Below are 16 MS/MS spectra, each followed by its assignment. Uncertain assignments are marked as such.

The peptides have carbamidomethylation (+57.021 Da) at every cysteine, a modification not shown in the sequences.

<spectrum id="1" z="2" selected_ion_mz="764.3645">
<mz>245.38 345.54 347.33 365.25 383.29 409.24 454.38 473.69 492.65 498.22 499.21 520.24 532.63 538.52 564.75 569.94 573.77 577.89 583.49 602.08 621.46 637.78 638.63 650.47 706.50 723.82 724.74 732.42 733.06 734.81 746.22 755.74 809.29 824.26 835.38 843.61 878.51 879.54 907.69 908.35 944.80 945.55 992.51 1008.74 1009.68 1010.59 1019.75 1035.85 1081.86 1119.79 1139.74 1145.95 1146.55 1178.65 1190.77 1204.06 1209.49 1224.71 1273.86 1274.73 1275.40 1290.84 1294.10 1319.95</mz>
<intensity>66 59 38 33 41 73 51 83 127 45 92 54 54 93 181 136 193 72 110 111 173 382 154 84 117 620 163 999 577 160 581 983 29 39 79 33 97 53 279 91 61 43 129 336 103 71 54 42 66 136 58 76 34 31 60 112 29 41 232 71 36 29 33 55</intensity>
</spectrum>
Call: (+26)-EVAGHTEQLQM(ox)SR
Confidence: 0.85
Alternative assignments: something else (0.15)
Matched peaks:
m/z 650.47: y5
m/z 907.69: y7
m/z 454.38: y7++
m/z 1008.74: y8
m/z 602.08: y10++
m/z 1273.86: y11
m/z 637.78: y11++
m/z 383.29: b4
m/z 621.46: b6
m/z 878.51: b8
m/z 1119.79: b10
m/z 245.38: y2-NH3
m/z 365.25: b4-H2O
m/z 755.74: parent-H2O++
m/z 879.54: b8 M+1
m/z 1009.68: y8 M+1
m/z 1274.73: y11 M+1

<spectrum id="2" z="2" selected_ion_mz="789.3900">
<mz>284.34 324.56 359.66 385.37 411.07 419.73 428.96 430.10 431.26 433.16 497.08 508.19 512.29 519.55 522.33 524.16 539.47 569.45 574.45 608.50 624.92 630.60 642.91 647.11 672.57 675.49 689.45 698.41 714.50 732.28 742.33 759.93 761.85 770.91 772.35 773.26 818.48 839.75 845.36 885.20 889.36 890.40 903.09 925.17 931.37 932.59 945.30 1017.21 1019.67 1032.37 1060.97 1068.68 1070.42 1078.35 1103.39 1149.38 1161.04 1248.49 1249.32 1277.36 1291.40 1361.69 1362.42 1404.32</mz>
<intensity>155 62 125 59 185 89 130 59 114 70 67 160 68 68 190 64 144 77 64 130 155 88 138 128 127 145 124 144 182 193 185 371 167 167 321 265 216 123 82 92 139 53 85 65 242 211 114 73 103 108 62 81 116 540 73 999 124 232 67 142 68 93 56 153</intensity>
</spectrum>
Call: SELVAM(ox)LEEEE(me)LR
Confidence: 0.45
Alternative assignments: SELVAM(ox)LEE(me)EELR (0.20); SELVAM(ox)LE(me)EEELR (0.15); SELVAM(ox)LEEE(me)ELR (0.05)
Matched peaks for the first candidate:
m/z 431.26: y3
m/z 931.37: y7
m/z 1078.35: y8
m/z 1149.38: y9
m/z 1248.49: y10
m/z 624.92: y10++
m/z 1361.69: y11
m/z 647.11: b6
m/z 889.36: b8
m/z 411.07: b4-H2O
m/z 742.33: b7-H2O
m/z 732.28: a7
m/z 890.40: b8 M+1
m/z 1249.32: y10 M+1

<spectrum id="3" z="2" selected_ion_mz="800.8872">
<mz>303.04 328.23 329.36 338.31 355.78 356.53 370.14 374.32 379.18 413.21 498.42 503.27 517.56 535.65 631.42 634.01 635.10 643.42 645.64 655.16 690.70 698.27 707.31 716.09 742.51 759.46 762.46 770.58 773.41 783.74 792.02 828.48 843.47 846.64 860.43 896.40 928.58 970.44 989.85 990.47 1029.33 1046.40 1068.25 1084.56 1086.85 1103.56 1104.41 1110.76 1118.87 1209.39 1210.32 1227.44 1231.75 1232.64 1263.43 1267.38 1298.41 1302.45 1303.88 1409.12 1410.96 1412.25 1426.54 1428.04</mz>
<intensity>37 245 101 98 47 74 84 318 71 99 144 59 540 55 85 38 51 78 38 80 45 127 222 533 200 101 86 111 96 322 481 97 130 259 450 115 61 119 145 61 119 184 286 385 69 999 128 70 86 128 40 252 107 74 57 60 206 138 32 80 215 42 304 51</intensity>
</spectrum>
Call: AVQAQGGE(me)SQQEAQR
Confidence: 0.45
Alternative assignments: AVQAQGGESQQE(me)AQR (0.20); something else (0.35)
Matched peaks for the first candidate:
m/z 303.04: y2
m/z 374.32: y3
m/z 503.27: y4
m/z 631.42: y5
m/z 759.46: y6
m/z 846.64: y7
m/z 1046.40: y9
m/z 1103.56: y10
m/z 1231.75: y11
m/z 1302.45: y12
m/z 716.09: y13++
m/z 370.14: b4
m/z 498.42: b5
m/z 970.44: b10
m/z 1227.44: b12
m/z 1298.41: b13
m/z 1426.54: b14
m/z 1209.39: b12-H2O
m/z 792.02: parent-H2O++
m/z 1104.41: y10 M+1
m/z 1210.32: b12-H2O M+1
m/z 1232.64: y11 M+1

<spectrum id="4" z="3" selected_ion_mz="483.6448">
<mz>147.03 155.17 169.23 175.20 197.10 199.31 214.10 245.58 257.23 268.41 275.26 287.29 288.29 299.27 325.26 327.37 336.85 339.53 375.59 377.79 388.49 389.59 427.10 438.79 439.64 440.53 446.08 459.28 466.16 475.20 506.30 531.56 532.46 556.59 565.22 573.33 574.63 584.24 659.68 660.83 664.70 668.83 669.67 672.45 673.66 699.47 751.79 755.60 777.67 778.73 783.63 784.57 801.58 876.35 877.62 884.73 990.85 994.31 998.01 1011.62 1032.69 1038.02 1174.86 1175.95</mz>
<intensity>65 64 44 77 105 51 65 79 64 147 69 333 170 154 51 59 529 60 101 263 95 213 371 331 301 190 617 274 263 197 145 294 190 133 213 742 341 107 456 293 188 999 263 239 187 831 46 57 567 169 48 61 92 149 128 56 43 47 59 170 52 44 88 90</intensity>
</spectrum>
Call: (+26)-LGLKPLEVNAIKK
Confidence: 0.80
Alternative assignments: something else (0.20)
Matched peaks:
m/z 147.03: y1
m/z 275.26: y2
m/z 459.28: y4
m/z 573.33: y5
m/z 287.29: y5++
m/z 672.45: y6
m/z 336.85: y6++
m/z 801.58: y7
m/z 1011.62: y9
m/z 506.30: y9++
m/z 197.10: b2
m/z 268.41: b5++
m/z 389.59: b7++
m/z 438.79: b8++
m/z 531.56: b10++
m/z 1174.86: b11
m/z 257.23: y2-H2O
m/z 169.23: a2

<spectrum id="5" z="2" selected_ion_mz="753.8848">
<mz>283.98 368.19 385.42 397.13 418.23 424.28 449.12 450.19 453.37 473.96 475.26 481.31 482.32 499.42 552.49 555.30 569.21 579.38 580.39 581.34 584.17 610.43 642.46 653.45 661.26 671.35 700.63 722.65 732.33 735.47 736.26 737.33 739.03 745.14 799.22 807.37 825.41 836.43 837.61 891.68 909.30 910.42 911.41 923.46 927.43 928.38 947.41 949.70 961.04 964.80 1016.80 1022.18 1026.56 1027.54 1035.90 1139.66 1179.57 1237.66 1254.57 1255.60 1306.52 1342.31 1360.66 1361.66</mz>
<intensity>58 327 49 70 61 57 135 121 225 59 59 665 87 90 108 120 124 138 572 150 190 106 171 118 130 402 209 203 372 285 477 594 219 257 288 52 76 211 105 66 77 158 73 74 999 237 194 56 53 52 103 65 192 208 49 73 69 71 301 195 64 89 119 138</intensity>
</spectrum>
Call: (+26)-LLDLVQQSCNYK
Confidence: 0.90
Matched peaks:
m/z 424.28: y3
m/z 584.17: y4
m/z 671.35: y5
m/z 799.22: y6
m/z 927.43: y7
m/z 1026.56: y8
m/z 1139.66: y9
m/z 1254.57: y10
m/z 368.19: b3
m/z 481.31: b4
m/z 580.39: b5
m/z 836.43: b7
m/z 923.46: b8
m/z 1360.66: b11
m/z 909.30: y7-H2O
m/z 910.42: y7-NH3
m/z 1237.66: y10-NH3
m/z 1179.57: b10-H2O
m/z 453.37: a4
m/z 745.14: parent-H2O++
m/z 482.32: b4 M+1
m/z 581.34: b5 M+1
m/z 837.61: b7 M+1
m/z 911.41: y7-NH3 M+1
m/z 928.38: y7 M+1
m/z 1255.60: y10 M+1

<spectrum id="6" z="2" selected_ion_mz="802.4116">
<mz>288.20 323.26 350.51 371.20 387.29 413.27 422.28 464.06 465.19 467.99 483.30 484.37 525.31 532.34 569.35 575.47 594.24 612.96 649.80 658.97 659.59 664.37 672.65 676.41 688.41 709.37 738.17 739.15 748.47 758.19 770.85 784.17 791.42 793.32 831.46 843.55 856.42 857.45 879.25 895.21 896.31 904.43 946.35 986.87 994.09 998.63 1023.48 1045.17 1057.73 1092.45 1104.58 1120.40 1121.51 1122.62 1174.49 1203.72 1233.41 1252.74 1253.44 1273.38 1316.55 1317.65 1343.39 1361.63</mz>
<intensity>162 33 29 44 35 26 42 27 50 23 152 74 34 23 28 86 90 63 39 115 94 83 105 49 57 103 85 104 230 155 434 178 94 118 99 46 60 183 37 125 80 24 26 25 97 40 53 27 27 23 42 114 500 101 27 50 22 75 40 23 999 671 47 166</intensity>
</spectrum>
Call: GGKPE(me)PPAM(ox)PQPVPTA
Confidence: 0.85
Alternative assignments: something else (0.15)
Matched peaks:
m/z 288.20: y3
m/z 387.29: y4
m/z 709.37: y7
m/z 856.42: y8
m/z 1121.51: y11
m/z 1361.63: y13
m/z 483.30: b5
m/z 748.47: b8
m/z 895.21: b9
m/z 1120.40: b11
m/z 1316.55: b13
m/z 658.97: b13++
m/z 758.19: b15++
m/z 594.24: y6-H2O
m/z 1104.58: y11-NH3
m/z 323.26: b4-NH3
m/z 465.19: b5-H2O
m/z 1092.45: a11
m/z 793.32: parent-H2O++
m/z 896.31: b9 M+1
m/z 1122.62: y11 M+1
m/z 1317.65: b13 M+1

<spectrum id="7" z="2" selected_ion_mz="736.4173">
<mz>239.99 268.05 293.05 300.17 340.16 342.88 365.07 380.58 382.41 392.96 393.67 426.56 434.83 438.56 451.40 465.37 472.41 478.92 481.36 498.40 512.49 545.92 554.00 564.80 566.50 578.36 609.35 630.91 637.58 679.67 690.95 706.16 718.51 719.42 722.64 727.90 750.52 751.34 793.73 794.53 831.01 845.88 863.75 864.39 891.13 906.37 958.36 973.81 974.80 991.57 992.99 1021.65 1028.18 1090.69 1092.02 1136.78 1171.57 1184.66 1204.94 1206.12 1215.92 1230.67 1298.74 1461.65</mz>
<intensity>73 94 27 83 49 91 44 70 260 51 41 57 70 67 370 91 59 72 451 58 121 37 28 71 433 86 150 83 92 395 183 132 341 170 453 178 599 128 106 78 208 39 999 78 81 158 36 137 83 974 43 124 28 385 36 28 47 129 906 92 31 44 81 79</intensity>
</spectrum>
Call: (+26)-LQNVQIALDYLR
Confidence: 0.90
Matched peaks:
m/z 451.40: y3
m/z 566.50: y4
m/z 679.67: y5
m/z 750.52: y6
m/z 863.75: y7
m/z 991.57: y8
m/z 1090.69: y9
m/z 545.92: y9++
m/z 1204.94: y10
m/z 268.05: b2
m/z 382.41: b3
m/z 481.36: b4
m/z 609.35: b5
m/z 722.64: b6
m/z 793.73: b7
m/z 1021.65: b9
m/z 1184.66: b10
m/z 751.34: y6 M+1
m/z 1206.12: y10 M+1

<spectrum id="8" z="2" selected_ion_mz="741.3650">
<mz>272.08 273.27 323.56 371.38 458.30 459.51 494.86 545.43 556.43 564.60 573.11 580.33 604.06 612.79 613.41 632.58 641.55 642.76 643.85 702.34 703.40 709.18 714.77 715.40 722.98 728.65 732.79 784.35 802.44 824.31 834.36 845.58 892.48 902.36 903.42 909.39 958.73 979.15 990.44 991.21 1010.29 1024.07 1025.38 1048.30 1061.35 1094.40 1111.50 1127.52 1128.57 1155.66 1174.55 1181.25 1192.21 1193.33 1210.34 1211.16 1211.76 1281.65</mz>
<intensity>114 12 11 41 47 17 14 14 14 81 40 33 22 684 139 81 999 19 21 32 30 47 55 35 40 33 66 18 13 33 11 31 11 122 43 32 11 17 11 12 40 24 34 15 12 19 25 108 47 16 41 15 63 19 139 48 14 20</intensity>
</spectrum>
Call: SLGPPQGE(me)EDSVPR
Confidence: 0.80
Alternative assignments: SLGPPQGEE(me)DSVPR (0.10)
Matched peaks for the first candidate:
m/z 272.08: y2
m/z 371.38: y3
m/z 458.30: y4
m/z 573.11: y5
m/z 702.34: y6
m/z 902.36: y8
m/z 1127.52: y10
m/z 564.60: y10++
m/z 612.79: y11++
m/z 1281.65: y12
m/z 641.55: y12++
m/z 580.33: b6
m/z 909.39: b9
m/z 1111.50: b11
m/z 1210.34: b12
m/z 632.58: y12-H2O++
m/z 903.42: y8 M+1
m/z 1128.57: y10 M+1
m/z 1211.16: b12 M+1

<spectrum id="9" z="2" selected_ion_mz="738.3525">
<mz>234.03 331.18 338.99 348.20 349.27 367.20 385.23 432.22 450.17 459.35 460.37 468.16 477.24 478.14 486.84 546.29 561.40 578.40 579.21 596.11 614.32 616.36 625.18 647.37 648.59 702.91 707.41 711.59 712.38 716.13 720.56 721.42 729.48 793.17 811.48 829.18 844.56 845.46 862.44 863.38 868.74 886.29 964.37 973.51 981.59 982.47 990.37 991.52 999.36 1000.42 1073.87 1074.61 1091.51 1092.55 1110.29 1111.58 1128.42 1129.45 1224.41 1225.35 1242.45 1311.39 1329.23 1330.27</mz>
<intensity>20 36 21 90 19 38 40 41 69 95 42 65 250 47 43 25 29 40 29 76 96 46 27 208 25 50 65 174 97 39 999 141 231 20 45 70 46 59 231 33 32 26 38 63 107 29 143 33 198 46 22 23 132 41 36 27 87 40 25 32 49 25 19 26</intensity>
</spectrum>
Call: (+26)-NEKSEDIASQSNK
Confidence: 0.80
Alternative assignments: something else (0.20)
Matched peaks:
m/z 348.20: y3
m/z 862.44: y8
m/z 614.32: b5
m/z 1128.42: b10
m/z 331.18: y3-NH3
m/z 546.29: y5-NH3
m/z 616.36: y6-H2O
m/z 845.46: y8-NH3
m/z 973.51: y9-H2O
m/z 468.16: b4-NH3
m/z 1111.58: b10-NH3
m/z 729.48: parent-H2O++
m/z 863.38: y8 M+1
m/z 1129.45: b10 M+1

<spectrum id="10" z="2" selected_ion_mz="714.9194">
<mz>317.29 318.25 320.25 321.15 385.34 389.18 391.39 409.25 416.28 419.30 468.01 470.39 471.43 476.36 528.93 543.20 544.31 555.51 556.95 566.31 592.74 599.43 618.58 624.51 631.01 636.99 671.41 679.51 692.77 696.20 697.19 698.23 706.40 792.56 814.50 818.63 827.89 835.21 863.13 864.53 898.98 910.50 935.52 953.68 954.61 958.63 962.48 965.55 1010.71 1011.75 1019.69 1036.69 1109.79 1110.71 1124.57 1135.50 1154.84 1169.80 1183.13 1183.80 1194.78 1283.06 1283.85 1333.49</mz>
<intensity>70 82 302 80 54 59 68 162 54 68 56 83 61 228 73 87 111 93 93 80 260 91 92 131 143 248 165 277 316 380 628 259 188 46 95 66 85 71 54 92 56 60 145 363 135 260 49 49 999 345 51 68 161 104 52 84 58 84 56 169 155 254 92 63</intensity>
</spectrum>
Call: (+26)-VGHVGPLQIGQAVK
Confidence: 0.75
Alternative assignments: something else (0.25)
Matched peaks:
m/z 317.29: y3
m/z 953.68: y9
m/z 1010.71: y10
m/z 1109.79: y11
m/z 320.25: b3
m/z 419.30: b4
m/z 476.36: b5
m/z 814.50: b8
m/z 556.95: b11++
m/z 1183.80: b12
m/z 910.50: b9-NH3
m/z 391.39: a4
m/z 555.51: y11++ or b6-H2O
m/z 954.61: y9 M+1
m/z 1011.75: y10 M+1
m/z 1110.71: y11 M+1

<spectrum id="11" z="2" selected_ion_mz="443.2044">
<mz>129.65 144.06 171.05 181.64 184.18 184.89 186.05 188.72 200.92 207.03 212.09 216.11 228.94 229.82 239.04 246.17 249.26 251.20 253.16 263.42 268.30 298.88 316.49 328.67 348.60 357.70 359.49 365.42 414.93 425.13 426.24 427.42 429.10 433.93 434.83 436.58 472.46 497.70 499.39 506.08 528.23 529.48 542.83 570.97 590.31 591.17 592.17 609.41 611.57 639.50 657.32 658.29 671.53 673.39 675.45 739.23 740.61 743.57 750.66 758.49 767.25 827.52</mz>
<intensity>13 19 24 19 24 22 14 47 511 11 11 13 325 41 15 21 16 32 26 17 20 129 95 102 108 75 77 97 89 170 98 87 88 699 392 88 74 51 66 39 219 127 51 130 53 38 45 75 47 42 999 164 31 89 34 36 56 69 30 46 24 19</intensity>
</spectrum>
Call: DLESM(ox)FK
Confidence: 0.30
Alternative assignments: (ac)-SVEYAM(ox)K (0.25); something else (0.45)
Matched peaks for the first candidate:
m/z 528.23: y4
m/z 657.32: y5
m/z 228.94: b2
m/z 592.17: b5
m/z 739.23: b6
m/z 200.92: a2
m/z 433.93: parent-H2O++
m/z 658.29: y5 M+1

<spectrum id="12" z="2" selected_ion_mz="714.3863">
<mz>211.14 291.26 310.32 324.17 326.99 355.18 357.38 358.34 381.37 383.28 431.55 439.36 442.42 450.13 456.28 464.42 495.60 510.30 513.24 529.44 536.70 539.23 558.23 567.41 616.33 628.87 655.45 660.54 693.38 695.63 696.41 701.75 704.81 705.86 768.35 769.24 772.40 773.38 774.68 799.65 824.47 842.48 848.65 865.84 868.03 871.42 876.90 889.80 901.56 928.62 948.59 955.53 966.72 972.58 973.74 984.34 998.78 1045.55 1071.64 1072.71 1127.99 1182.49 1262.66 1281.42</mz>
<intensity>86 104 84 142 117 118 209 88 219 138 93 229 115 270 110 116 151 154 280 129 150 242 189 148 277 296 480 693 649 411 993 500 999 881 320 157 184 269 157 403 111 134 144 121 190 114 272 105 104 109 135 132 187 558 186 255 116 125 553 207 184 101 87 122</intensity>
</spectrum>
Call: (+26)-GNEEAQIFRPLK
Confidence: 0.50
Alternative assignments: something else (0.50)
Matched peaks:
m/z 357.38: y3
m/z 513.24: y4
m/z 660.54: y5
m/z 773.38: y6
m/z 901.56: y7
m/z 972.58: y8
m/z 326.99: b3
m/z 456.28: b4
m/z 655.45: b6
m/z 768.35: b7
m/z 1071.64: b9
m/z 510.30: b5-NH3
m/z 769.24: b7 M+1
m/z 973.74: y8 M+1
m/z 1072.71: b9 M+1

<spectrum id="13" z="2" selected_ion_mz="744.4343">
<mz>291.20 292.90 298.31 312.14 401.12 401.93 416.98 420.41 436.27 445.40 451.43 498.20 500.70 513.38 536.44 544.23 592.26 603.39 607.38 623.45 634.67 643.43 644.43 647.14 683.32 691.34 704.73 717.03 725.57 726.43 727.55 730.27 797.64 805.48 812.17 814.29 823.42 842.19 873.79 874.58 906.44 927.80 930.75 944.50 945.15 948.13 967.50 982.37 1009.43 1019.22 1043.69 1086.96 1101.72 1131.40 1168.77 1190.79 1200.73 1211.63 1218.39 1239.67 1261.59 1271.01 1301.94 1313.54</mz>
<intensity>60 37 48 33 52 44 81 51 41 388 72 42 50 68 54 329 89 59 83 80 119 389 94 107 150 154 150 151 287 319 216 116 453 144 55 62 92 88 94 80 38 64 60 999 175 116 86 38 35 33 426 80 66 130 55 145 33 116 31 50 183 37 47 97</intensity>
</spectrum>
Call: (+26)-LSAFVFPGELLLR
Confidence: 0.90
Matched peaks:
m/z 401.12: y3
m/z 643.43: y5
m/z 797.64: y7
m/z 944.50: y8
m/z 1043.69: y9
m/z 1190.79: y10
m/z 1261.59: y11
m/z 298.31: b3
m/z 445.40: b4
m/z 544.23: b5
m/z 691.34: b6
m/z 1200.73: b11
m/z 1313.54: b12
m/z 683.32: y6-NH3
m/z 644.43: y5 M+1

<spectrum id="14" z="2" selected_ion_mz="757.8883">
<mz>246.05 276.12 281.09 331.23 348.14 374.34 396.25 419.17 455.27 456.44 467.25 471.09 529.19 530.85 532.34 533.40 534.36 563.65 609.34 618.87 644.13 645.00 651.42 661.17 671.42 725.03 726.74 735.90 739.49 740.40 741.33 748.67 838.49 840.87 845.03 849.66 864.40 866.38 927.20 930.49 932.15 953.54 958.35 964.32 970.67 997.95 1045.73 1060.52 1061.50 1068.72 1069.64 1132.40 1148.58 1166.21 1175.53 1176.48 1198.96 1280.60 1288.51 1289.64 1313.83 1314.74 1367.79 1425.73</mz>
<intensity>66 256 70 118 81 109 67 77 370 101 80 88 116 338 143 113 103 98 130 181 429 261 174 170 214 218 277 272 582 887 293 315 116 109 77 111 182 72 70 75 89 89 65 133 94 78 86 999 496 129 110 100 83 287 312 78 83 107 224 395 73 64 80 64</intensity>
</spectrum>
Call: (+26)-TVLDPVTGDLSDTR
Confidence: 0.35
Alternative assignments: something else (0.65)
Matched peaks:
m/z 276.12: y2
m/z 864.40: y8
m/z 1060.52: y10
m/z 530.85: y10++
m/z 1175.53: y11
m/z 1288.51: y12
m/z 455.27: b4
m/z 651.42: b6
m/z 748.67: parent-H2O++
m/z 456.44: b4 M+1
m/z 1061.50: y10 M+1
m/z 1176.48: y11 M+1

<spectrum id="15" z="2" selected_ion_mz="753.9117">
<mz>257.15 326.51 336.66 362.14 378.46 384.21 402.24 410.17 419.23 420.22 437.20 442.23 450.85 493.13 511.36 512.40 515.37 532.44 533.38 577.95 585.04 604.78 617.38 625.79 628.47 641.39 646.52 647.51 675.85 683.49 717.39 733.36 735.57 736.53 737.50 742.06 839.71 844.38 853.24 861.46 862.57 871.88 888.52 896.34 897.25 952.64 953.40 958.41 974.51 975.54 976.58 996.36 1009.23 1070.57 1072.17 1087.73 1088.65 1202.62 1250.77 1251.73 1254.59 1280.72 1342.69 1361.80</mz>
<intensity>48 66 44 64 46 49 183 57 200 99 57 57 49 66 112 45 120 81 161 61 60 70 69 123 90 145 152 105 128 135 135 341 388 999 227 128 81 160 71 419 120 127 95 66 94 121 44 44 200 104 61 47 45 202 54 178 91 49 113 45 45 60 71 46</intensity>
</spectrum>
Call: (ac)-LTYLLQNSLGGSAK
Confidence: 0.75
Alternative assignments: something else (0.25)
Matched peaks:
m/z 362.14: y4
m/z 419.23: y5
m/z 532.44: y6
m/z 733.36: y8
m/z 861.46: y9
m/z 974.51: y10
m/z 1087.73: y11
m/z 1250.77: y12
m/z 625.79: y12++
m/z 257.15: b2
m/z 533.38: b4
m/z 646.52: b5
m/z 888.52: b7
m/z 1202.62: b11
m/z 844.38: y9-NH3
m/z 628.47: b5-H2O
m/z 958.41: b8-NH3
m/z 1342.69: b13-H2O
m/z 402.24: b3-H2O or y5-NH3
m/z 515.37: b4-H2O or y6-NH3
m/z 1070.57: b9-H2O or y11-NH3
m/z 862.57: y9 M+1
m/z 1251.73: y12 M+1

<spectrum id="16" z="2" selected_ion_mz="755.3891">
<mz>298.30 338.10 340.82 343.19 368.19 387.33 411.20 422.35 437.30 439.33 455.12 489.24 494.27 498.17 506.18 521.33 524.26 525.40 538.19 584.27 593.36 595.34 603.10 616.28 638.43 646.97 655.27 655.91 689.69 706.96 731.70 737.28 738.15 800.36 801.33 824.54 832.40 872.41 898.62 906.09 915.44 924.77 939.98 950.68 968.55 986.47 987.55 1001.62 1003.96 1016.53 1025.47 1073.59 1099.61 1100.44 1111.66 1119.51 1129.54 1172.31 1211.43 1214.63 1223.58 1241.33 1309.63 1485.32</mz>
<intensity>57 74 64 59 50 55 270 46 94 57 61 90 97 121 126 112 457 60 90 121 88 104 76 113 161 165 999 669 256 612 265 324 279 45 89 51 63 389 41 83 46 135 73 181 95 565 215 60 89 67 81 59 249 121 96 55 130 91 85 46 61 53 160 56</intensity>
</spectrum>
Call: (+26)-SSPLLNYNTGVYR
Confidence: 0.85
Alternative assignments: something else (0.15)
Matched peaks:
m/z 338.10: y2
m/z 437.30: y3
m/z 494.27: y4
m/z 595.34: y5
m/z 872.41: y7
m/z 986.47: y8
m/z 1099.61: y9
m/z 1309.63: y11
m/z 655.27: y11++
m/z 298.30: b3
m/z 411.20: b4
m/z 524.26: b5
m/z 638.43: b6
m/z 801.33: b7
m/z 915.44: b8
m/z 1016.53: b9
m/z 1073.59: b10
m/z 506.18: b5-H2O
m/z 525.40: b5 M+1
m/z 987.55: y8 M+1
m/z 1100.44: y9 M+1

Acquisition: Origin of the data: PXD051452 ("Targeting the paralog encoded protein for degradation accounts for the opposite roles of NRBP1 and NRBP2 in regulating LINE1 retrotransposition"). Derived from Homo sapiens. Cleavage enzyme: trypsin. MS2 resolution: low (0.5 m/z tolerance).